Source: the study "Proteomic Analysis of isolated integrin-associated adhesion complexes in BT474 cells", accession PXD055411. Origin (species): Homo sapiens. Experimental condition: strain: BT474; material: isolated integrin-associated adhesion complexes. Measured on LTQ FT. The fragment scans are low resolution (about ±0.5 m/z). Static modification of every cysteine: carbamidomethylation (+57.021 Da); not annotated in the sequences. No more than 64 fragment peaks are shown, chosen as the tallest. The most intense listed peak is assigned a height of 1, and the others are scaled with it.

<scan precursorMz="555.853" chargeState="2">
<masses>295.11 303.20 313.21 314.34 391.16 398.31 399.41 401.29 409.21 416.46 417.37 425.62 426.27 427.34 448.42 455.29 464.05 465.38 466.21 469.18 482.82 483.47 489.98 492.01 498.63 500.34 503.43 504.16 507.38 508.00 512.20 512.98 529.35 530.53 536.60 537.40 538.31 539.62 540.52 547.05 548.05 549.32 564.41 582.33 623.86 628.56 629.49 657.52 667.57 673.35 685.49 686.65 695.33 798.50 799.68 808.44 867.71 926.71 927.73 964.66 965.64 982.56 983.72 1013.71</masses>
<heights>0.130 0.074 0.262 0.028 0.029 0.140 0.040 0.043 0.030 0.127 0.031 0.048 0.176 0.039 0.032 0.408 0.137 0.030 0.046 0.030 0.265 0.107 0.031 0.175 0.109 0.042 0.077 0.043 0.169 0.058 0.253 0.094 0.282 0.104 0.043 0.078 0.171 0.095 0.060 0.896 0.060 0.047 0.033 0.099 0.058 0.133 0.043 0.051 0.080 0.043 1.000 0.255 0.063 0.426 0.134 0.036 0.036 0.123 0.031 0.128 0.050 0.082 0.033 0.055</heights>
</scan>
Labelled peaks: y2 +RK 303.20; y3 +I 416.46; y4 +L 529.35; y8 982.56; y8²⁺ 492.01; b5 582.33; b6 +L 695.33; b7 +I 808.44; b8 +R 964.66; y3-H2O 398.31; b5-H2O 564.41; b8²⁺ or y8-H2O²⁺ 482.82; p-H2O²⁺ 547.05; y3 iso1 417.37; y4 iso1 530.53; y8 iso1 983.72
Proposed peptide: KQPLDLIRK (unlikely) or KPK(+15.99)P(+15.99)VP(+15.99)LRK (unlikely) or KP(+15.99)K(+15.99)PVP(+15.99)LRK (unlikely)
Precursor neutral mass: 1109.691 Da